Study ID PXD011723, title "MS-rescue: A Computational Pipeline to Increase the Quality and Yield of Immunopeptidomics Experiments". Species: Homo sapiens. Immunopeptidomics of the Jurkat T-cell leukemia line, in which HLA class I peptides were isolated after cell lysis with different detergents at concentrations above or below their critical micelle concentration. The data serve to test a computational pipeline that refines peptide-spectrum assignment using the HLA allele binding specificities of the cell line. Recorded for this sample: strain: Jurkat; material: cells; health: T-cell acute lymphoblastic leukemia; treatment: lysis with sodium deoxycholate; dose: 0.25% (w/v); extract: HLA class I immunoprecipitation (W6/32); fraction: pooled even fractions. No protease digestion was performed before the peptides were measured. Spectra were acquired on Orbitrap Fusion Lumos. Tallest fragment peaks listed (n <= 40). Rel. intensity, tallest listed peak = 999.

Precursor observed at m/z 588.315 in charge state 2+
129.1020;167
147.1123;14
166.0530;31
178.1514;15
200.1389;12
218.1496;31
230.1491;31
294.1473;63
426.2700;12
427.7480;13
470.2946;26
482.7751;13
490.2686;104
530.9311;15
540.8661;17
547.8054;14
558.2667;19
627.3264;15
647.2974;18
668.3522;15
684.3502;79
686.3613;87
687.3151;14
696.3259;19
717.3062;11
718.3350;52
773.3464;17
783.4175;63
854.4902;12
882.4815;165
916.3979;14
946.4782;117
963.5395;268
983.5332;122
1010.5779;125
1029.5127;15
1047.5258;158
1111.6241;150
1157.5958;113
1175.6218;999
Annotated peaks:
| m/z | ion |
|---|---|
| 166.05 | y1 +M[+15.9949] |
| 294.15 | y2 +K |
| 490.27 | y4 +PV |
| 627.33 | y5 +H |
| 684.35 | y6 +G |
| 946.48 | y8 +YV |
| 1047.53 | y9 +T |
| 230.15 | b2 +KT |
| 686.36 | b6 |
| 783.42 | b7 +P |
| 882.48 | b8 +V |
| 1010.58 | b9 +K |
| 426.27 | y4-CH4SO |
| 983.53 | y9-CH4SO |
| 1029.51 | y9-H2O |
| 668.35 | b6-H2O |
| 854.49 | a8 |
| 1175.62 | parent |
First choice: KTYVGHPVKM[+15.9949], probability 0.99
Elemental formula: C53H86N14O14S
Share of listed intensity explained: 68%
Bond coverage: 8 of 9
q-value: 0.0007
Species: Homo sapiens
Precursor neutral mass: 1174.615 Da